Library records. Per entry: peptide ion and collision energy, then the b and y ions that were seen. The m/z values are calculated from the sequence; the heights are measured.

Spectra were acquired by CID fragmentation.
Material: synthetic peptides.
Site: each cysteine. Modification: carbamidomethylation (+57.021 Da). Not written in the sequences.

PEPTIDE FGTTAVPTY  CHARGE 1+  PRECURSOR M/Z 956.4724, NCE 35
775.398/24 (b8)
752.383/3 (y7)
674.351/3 (b7)
577.298/100 (b6)
550.287/2 (y5)
479.250/12 (y4)
478.230/11 (b5)
407.193/2 (b4)
380.182/29 (y3)

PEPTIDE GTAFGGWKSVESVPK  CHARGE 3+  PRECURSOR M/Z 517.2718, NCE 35
892.431/2 (b9)
805.399/4 (b8)
746.893/4 (y14 2+)
745.409/12 (y7)
702.351/3 (b14 2+)
696.370/100 (y13 2+)
677.304/7 (b7)
660.851/94 (y12 2+)
658.377/6 (y6)
653.825/10 (b13 2+)
604.291/4 (b12 2+)
587.317/62 (y11 2+)
560.775/5 (b11 2+)
559.309/27 (y5)
530.295/2 (y9 2+)
496.253/14 (b10 2+)
491.225/4 (b6)
446.719/6 (b9 2+)
437.256/12 (y8 2+)
434.203/2 (b5)
430.266/8 (y4)
403.203/7 (b8 2+)
377.182/7 (b4)
373.208/3 (y7 2+)
343.234/2 (y3)
329.692/3 (y6 2+)
244.166/8 (y2)
230.114/13 (b3)
159.076/7 (b2)

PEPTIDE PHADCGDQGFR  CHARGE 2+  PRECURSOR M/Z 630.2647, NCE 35
1085.411/4 (b10)
1025.411/100 (y9)
954.373/36 (y8)
881.321/4 (b8)
839.346/55 (y7)
753.262/53 (b7)
679.316/11 (y6)
622.294/81 (y5)
581.738/98 (y10 2+)
581.214/11 (b5)
507.267/72 (y4)
421.183/26 (b4)
379.209/4 (y3)
306.156/9 (b3)
235.119/53 (b2)

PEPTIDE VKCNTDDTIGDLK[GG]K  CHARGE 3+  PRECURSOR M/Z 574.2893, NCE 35
1047.478/2 (b9)
934.393/16 (b8)
888.515/1 (y7)
833.346/5 (b7)
811.396/1 (y13 2+)
787.467/16 (y6)
747.349/10 (y12 2+)
718.319/4 (b6)
674.383/100 (y5)
666.809/2 (b12 2+)
617.362/16 (y4)
610.267/6 (b11 2+)
603.292/2 (b5)
559.788/3 (y9 2+)
552.753/4 (b10 2+)
524.242/14 (b9 2+)
502.335/16 (y3)
467.700/9 (b8 2+)
444.761/7 (y7 2+)
417.177/3 (b7 2+)
394.237/11 (y6 2+)
389.251/5 (y2)
388.201/1 (b3)
359.663/1 (b6 2+)
337.695/3 (y5 2+)
228.171/2 (b2)

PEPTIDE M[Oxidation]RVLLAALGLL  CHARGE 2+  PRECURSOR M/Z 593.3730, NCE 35
941.560/22 (b9)
884.539/11 (b8)
882.602/2 (y9)
771.455/8 (b7)
700.417/8 (b6)
670.450/2 (y7)
629.380/6 (b5)
557.366/4 (y6)
527.826/100 (b10 2+)
516.296/3 (b4)
486.329/6 (y5)
471.284/55 (b9 2+)
442.773/3 (b8 2+)
415.292/9 (y4)
386.231/2 (b7 2+)
315.194/3 (b5 2+)
302.207/4 (y3)
245.186/3 (y2)

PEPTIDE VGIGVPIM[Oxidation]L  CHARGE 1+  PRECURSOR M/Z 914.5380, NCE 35
815.470/2 (y8)
783.443/9 (b8)
758.448/3 (y7)
645.364/5 (y6)
636.408/6 (b7)
588.343/3 (y5)
489.274/100 (y4)
426.271/1 (b5)
392.221/2 (y3)
279.137/8 (y2)

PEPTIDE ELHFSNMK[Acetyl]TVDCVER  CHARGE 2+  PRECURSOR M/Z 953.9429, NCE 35
1732.767/6 (b14)
1664.752/1 (y13)
1603.724/3 (b13)
1527.693/42 (y12)
1504.656/2 (b12)
1380.625/74 (y11)
1344.625/23 (b11)
1293.593/25 (y10)
1229.598/11 (b10)
1179.550/17 (y9)
1130.530/6 (b9)
1048.509/31 (y8)
1029.482/22 (b8)
889.422/26 (y14 2+)
878.404/47 (y7)
859.377/11 (b7)
832.880/100 (y13 2+)
777.356/16 (y6)
764.350/2 (y12 2+)
728.336/7 (b6)
678.288/36 (y5)
615.303/1 (b10 2+)
614.293/4 (b5)
563.261/38 (y4)
527.261/11 (b4)
403.230/2 (y3)
380.193/13 (b3)
304.162/2 (y2)

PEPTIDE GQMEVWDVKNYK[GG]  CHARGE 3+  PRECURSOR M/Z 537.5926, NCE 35
1165.600/1 (y8)
1066.532/1 (y7)
880.452/2 (y6)
846.345/1 (b7)
765.425/2 (y5)
731.318/2 (b6)
713.345/100 (y10 2+)
675.811/2 (b11 2+)
666.357/5 (y4)
647.825/20 (y9 2+)
583.304/13 (y8 2+)
545.239/1 (b5)
446.170/2 (b4)
440.730/4 (y6 2+)
424.219/3 (y2)
383.216/10 (y5 2+)
333.682/2 (y4 2+)
317.128/3 (b3)
261.156/7 (y1)
186.087/12 (b2)

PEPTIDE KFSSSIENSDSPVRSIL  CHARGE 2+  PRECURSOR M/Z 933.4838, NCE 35
1737.865/7 (y16)
1590.797/10 (y15)
1503.765/3 (y14)
1416.733/5 (y13)
1329.701/7 (y12)
1216.617/17 (y11)
1182.527/7 (b11)
1095.495/32 (b10)
1087.574/13 (y10)
973.531/8 (y9)
893.436/7 (b8)
886.499/3 (y8)
869.436/17 (y16 2+)
867.936/100 (b16 2+)
811.394/7 (b15 2+)
795.902/2 (y15 2+)
779.393/7 (b7)
771.472/43 (y7)
767.878/10 (b14 2+)
708.870/5 (y13 2+)
689.828/2 (b13 2+)
684.440/13 (y6)
650.351/3 (b6)
587.388/3 (y5)
488.319/7 (y4)

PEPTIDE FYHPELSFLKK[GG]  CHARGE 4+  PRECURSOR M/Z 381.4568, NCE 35
874.409/2 (b7)
787.377/3 (b6)
674.293/4 (b5)
649.403/7 (y4)
631.832/13 (b10 2+)
545.251/2 (b4)
538.311/14 (y8 2+)
511.243/5 (b8 2+)
502.335/19 (y3)
489.785/87 (y7 2+)
459.250/72 (y10 3+)
448.198/40 (b3)
437.708/10 (b7 2+)
425.263/2 (y6 2+)
421.557/10 (b10 3+)
404.896/9 (y9 3+)
394.192/4 (b6 2+)
389.251/6 (y2)
359.210/100 (y8 3+)
337.650/9 (b5 2+)
326.859/1 (y7 3+)
325.205/11 (y4 2+)
311.139/9 (b2)
283.845/5 (y6 3+)
273.129/2 (b4 2+)
261.156/7 (y1)
251.671/2 (y3 2+)
224.603/4 (b3 2+)
217.139/2 (y4 3+)
195.129/2 (y2 2+)
130.422/3 (y2 3+)

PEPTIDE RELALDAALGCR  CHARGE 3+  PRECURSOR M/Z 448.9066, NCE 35
840.457/24 (b8)
769.420/5 (b7)
698.383/3 (b6)
585.800/1 (b11 2+)
583.356/1 (b5)
576.292/6 (y5)
505.255/27 (y4)
477.274/100 (b9 2+)
470.272/1 (b4)
420.732/37 (b8 2+)
392.171/87 (y3)
385.214/13 (b7 2+)
381.682/1 (y7 2+)
335.150/4 (y2)
324.168/2 (y6 2+)
288.650/3 (y5 2+)
253.131/6 (y4 2+)

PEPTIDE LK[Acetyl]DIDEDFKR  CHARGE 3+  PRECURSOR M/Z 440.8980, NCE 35
871.404/4 (b7)
809.379/6 (y6)
756.377/1 (b6)
694.352/4 (y5)
627.335/14 (b5)
604.301/45 (y9 2+)
565.309/4 (y4)
519.249/100 (y8 2+)
512.308/3 (b4)
509.740/2 (b8 2+)
461.735/12 (y7 2+)
450.282/5 (y3)
405.193/6 (y6 2+)
399.224/7 (b3)
347.680/28 (y5 2+)
303.214/4 (y2)
284.197/15 (b2)
283.158/5 (y4 2+)
225.645/20 (y3 2+)
175.119/4 (y1)

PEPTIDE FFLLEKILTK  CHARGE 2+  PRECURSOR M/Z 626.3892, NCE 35
1105.666/22 (b9)
1104.703/15 (y9)
1004.618/27 (b8)
957.634/92 (y8)
891.534/25 (b7)
844.550/100 (y7)
778.450/10 (b6)
731.466/83 (y6)
650.355/10 (b5)
602.424/65 (y5)
552.855/60 (y9 2+)
521.312/27 (b4)
502.813/5 (b8 2+)
479.321/90 (y8 2+)
474.329/32 (y4)
446.271/5 (b7 2+)
422.779/5 (y7 2+)
408.228/50 (b3)
389.729/5 (b6 2+)
366.237/10 (y6 2+)
361.245/20 (y3)
301.715/2 (y5 2+)
295.144/85 (b2)
248.160/10 (y2)

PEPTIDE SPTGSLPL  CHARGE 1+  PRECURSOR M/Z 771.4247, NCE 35
640.330/3 (b7)
587.340/4 (y6)
543.277/100 (b6)
430.193/5 (b5)
343.161/3 (b4)
342.239/2 (y3)
229.155/2 (y2)